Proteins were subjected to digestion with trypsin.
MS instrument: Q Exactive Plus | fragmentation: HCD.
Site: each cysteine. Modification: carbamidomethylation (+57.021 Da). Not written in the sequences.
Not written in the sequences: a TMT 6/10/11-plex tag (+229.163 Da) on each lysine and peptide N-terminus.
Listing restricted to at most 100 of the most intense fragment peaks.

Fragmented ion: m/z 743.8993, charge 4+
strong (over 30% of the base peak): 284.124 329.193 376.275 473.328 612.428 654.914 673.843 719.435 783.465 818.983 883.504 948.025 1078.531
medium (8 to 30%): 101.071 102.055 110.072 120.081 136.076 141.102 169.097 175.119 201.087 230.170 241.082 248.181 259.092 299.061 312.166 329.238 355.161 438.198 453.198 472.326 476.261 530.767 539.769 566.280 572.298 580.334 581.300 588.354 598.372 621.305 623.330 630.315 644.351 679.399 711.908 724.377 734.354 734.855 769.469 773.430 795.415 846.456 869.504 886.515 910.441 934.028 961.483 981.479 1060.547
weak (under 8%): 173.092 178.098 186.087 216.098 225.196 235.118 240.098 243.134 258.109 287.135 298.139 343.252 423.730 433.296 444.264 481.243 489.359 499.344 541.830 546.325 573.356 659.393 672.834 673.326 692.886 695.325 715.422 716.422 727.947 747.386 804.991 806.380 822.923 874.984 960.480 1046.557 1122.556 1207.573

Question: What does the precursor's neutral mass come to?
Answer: 2971.568 Da, i.e. (m/z − 1.00728) × 4.

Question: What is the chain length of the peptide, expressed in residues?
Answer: Its length is 25 residues.

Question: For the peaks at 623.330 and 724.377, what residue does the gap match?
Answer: Observed 101.047, residue mass 101.048, matched to threonine (T).

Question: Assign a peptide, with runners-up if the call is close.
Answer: LTLRPGQSLLEQAEEPADATFFPGR
Probability: 99%
Other candidates: none close

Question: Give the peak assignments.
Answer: 101.071 imm. Q, 102.055 imm. E, 120.081 imm. F, 141.102 internal-PA-CO, 169.097 internal-PA, 173.092 internal-AT, 175.119 y1, 186.087 internal-GQ, 201.087 internal-AE, 216.098 internal-QS, 230.170 cleaved tag, 240.098 internal-EQ-H2O, 241.082 internal-EE-H2O, 243.134 internal-LE, 258.109 internal-EQ, 259.092 internal-EE, 284.124 internal-PAD, 298.139 internal-EPA, 312.166 y5++, 329.193 y3, 343.252 b1, 355.161 internal-PADA, 476.261 y4, 530.767 y10-H2O++, 539.769 y10++, 541.830 b8++, 598.372 b9++, 623.330 y5, 654.914 b10++, 695.325 y13-H2O++, 719.435 b11++, 724.377 y6, 783.465 b12++, 795.415 y7, 818.983 b13++, 874.984 b14-NH3++, 883.504 b14++, 910.441 y8, 948.025 b15++, 981.479 y9, 1078.531 y10, 1207.573 y11

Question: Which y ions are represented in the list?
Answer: y1, y3, y4, y5, y6, y7, y8, y9, y10 and y11.

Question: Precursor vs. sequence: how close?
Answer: We calculate m/z 743.8974, so the error is +2.5 ppm.

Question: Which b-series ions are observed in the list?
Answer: b1, b8, b9, b10, b11, b12, b13, b14 and b15.